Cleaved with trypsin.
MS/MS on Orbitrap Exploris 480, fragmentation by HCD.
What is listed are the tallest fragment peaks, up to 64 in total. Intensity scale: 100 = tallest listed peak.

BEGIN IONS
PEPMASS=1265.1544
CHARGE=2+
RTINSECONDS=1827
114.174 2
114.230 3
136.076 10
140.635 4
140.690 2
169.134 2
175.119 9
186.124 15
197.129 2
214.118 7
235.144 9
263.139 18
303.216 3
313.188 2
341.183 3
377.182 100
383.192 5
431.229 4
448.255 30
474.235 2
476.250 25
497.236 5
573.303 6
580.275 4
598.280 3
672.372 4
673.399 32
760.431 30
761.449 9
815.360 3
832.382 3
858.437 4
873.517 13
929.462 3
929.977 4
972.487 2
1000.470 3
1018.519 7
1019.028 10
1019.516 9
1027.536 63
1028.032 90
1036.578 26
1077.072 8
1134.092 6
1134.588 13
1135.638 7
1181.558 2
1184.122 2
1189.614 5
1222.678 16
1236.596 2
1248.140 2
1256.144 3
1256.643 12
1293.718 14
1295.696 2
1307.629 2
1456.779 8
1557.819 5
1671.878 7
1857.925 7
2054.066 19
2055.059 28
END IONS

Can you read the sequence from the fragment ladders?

Neutral mass 2528.294 Da (precursor m/z 1265.1544, 2+).

The y series is read from the C-terminus and starts from water plus a proton (19.018):
y1 175.119: +156.101 = R
y2 303.216: +128.097 = K
y? 673.399: +370.183 = a gap of unknown composition
y? 760.431: +87.032 = S
y? 873.517: +113.086 = L/I
y? 1036.578: +163.061 = Y
y? 1135.638: +99.060 = V
y? 1222.678: +87.040 = S
y? 1293.718: +71.040 = A
y? 1456.779: +163.061 = Y
y? 1557.819: +101.040 = T
y? 1671.878: +114.059 = N
y? 1857.925: +186.047 = maybe A + D, or E + G; order not shown
y? 2054.066: +196.141 = maybe P + V; order not shown
Last y ion to MH+: 475.24 = a gap of unknown composition

b ladder, starting at 1.007 for a proton, read from the N-terminus:
b2 263.139: +262.132 = maybe V + Y; order not shown
b3 377.182: +114.043 = N
b4 476.250: +99.068 = V
b5 573.303: +97.053 = P
b6 672.372: +99.069 = V
b? 858.437: +186.065 = maybe W, or A + D, or E + G; order not shown
b? 972.487: +114.050 = N
b? 1236.596: +264.109 = maybe T + Y; order not shown
b? 1307.629: +71.033 = A

Sequence with mass gaps: [262.132]NVPV[186.065]NTYASVYLS[370.183]KR. L stands for leucine or isoleucine, which have the same mass.

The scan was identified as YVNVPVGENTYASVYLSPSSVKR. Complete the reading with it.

262.132 = YV (calculated 262.132)
186.065 = GE (calculated 186.064)
370.183 = PSSV (calculated 370.185)
The whole peptide comes to 2528.291 Da, against 2528.294 measured.

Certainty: 0.99
Assigned peaks: imm. Y (136.076), int VP-CO (169.134), y1+ (175.119), int VN-CO (186.124), int VP (197.129), int VN (214.118), a2+ (235.144), b2+ (263.139), y2+ (303.216), int VNV (313.188), b3+ (377.182), int PVGE (383.192), a4+ (448.255), b4+ (476.250), int PVGEN (497.236), b5+ (573.303), int PVGENT (598.280), b6+ (672.372), y6+ (673.399), y7+ (760.431), b8+ (858.437), y8+ (873.517), y17++ (929.462), b9+ (972.487), y19-H2O++ (1018.519), y19-NH3++ (1019.028), y19++ (1027.536), y19++ isotope (1028.032), y9+ (1036.578), y20++ (1077.072), y21++ (1134.092), y21++ isotope (1134.588), y10+ (1135.638), y11+ (1222.678), b11+ (1236.596), p-H2O++ (1256.144), p-NH3++ (1256.643), y12+ (1293.718), b12+ (1307.629), y13+ (1456.779), y14+ (1557.819), y15+ (1671.878), y17+ (1857.925), y19+ (2054.066), y19+ isotope (2055.059)